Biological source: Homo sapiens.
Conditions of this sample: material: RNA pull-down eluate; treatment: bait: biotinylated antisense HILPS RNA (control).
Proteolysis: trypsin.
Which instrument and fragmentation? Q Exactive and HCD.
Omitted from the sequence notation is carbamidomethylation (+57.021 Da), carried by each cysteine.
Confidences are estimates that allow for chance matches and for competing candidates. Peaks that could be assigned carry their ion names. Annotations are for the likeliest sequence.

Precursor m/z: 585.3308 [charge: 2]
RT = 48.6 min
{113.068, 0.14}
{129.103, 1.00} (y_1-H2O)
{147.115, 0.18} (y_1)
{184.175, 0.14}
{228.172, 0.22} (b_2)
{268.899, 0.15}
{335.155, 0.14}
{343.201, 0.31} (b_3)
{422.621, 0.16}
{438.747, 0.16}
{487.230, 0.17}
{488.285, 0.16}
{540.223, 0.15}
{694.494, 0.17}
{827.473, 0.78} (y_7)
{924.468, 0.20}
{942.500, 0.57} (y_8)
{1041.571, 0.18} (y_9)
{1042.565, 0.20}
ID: KVDVYGYVVK
Estimated confidence: 99%
Lower-ranked matches: none
Mods: none
Source protein: Receptor-type tyrosine-protein phosphatase C (PTPRC, P08575)
Residues: 878-887
Species: Homo sapiens
Peptide ends: one end was not made by the enzyme
Order not shown by the fragments: V4-V9